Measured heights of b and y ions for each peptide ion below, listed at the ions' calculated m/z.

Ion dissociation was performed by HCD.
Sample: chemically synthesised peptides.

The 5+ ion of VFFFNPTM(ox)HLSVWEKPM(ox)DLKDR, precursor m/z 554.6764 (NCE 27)
175.119	9	y1
247.144	41	b2
266.166	10	y4^2
394.213	4	b3
445.724	9	y7^2
509.771	5	y8^2
541.281	7	b4
574.292	5	y9^2
590.638	5	y14^3
627.312	7	b15^3
639.650	4	y15^3
646.352	4	y5
667.332	13	y10^2
673.333	9	y16^3
705.684	100	y17^3
716.866	9	y11^2
743.698	74	y18^3
760.382	19	y12^2
792.721	24	y19^3
793.387	29	y6
816.924	8	y13^2
885.454	4	y14^2
890.440	8	y7
958.971	5	y15^2

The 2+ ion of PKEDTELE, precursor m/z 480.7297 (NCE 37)
148.060	100	y1
226.155	33	b2
235.616	1	b4^2
261.145	31	y2
286.140	7	b5^2
350.661	3	b6^2
355.198	14	b3
470.225	19	b4
571.272	11	b5
700.315	35	b6
813.399	6	b7

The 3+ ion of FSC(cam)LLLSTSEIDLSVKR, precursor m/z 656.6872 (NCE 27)
175.119	8	y1
235.108	22	b2
301.703	3	y5^2
303.214	5	y2
359.216	2	y6^2
395.138	22	b3
415.758	8	y7^2
489.314	11	y4
508.222	14	b4
523.796	10	y9^2
574.320	19	y10^2
602.398	14	y5
617.836	78	y11^2
621.307	11	b5
674.378	100	y12^2
717.425	27	y6
730.920	99	y13^2
734.391	6	b6
787.462	51	y14^2
830.509	12	y7
867.477	63	y15^2
910.993	34	y16^2
959.552	13	y8
1046.584	14	y9
1147.632	9	y10
1234.664	25	y11
1347.748	11	y12
1460.832	3	y13

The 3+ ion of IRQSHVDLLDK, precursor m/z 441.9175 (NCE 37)
147.113	14	y1
199.629	1	b3^2
243.145	1	b4^2
262.140	18	y2
270.192	5	b2
311.675	28	b5^2
361.209	6	b6^2
375.224	7	y3
398.251	3	b3
418.722	100	b7^2
420.235	1	y7^2
475.264	5	b8^2
485.283	13	b4
488.308	4	y4
531.806	1	b9^2
589.320	1	b10^2
603.335	5	y5
622.342	21	b5
702.403	2	y6
721.410	1	b6
836.437	8	b7
949.521	1	b8

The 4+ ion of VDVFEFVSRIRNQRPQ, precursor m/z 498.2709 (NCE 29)
147.076	1	y1
215.103	9	b2
244.129	1	y2
314.171	1	b3
418.578	1	y10^3
456.262	1	y7^2
467.600	3	y11^3
510.615	7	y12^3
559.638	37	y13^3
592.660	71	y14^3
627.363	1	y10^2
631.003	100	y15^3
642.332	1	y5
700.897	1	y11^2
765.418	1	y12^2
838.953	1	y13^2